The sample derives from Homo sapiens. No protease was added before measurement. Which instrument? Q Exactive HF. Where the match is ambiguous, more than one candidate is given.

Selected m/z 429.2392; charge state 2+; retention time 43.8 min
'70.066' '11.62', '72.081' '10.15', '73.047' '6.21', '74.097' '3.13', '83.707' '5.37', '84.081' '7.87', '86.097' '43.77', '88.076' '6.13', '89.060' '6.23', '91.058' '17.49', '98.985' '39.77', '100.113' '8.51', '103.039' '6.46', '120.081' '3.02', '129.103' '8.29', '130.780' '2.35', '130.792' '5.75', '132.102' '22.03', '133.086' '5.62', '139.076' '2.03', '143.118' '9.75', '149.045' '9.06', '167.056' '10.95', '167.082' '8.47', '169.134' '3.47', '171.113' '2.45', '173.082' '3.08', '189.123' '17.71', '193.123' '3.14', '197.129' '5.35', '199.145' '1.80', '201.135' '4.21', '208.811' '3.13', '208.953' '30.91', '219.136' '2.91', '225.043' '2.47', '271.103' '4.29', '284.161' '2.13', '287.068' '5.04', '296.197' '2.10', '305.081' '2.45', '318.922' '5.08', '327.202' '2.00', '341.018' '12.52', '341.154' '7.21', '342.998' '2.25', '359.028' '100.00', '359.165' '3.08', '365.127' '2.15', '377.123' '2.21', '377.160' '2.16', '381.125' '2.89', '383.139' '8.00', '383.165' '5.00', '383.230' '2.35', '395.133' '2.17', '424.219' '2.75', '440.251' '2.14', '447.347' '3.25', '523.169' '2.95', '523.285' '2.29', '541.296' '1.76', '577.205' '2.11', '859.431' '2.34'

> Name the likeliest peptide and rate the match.
VPVSGTQGL - 0.99

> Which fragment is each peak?
m/z 132.10: y(1)
m/z 189.12: y(2)
m/z 197.13: b(2)
m/z 296.20: b(3)
m/z 383.23: b(4)
m/z 440.25: b(5)
m/z 541.30: b(6)
m/z 171.11: y(2)-H2O
m/z 523.29: b(6)-H2O
m/z 169.13: a(2)
m/z 284.16: internal PVS
m/z 70.07: imm(P)
m/z 72.08: imm(V)
m/z 86.10: imm(L/I)

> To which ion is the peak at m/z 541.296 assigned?
m/z 541.296, ion b(6), the first 6 residues (VPVSGT), charge 1+.